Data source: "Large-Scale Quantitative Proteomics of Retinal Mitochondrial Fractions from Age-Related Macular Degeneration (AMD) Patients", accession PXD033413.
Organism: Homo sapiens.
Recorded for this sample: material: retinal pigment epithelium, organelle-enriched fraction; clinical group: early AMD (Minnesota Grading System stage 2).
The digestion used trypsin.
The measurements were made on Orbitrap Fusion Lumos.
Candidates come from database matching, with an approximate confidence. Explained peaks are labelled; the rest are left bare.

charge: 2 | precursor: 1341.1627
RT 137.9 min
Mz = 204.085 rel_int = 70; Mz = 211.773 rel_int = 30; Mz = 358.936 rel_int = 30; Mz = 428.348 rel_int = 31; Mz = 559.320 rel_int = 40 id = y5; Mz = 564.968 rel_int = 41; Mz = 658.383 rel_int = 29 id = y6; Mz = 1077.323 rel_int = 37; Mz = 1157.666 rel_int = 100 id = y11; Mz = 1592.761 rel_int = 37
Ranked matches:
  FPSSLTSSLC(+57.02)TDNNPAAFLVNQAVK (60%)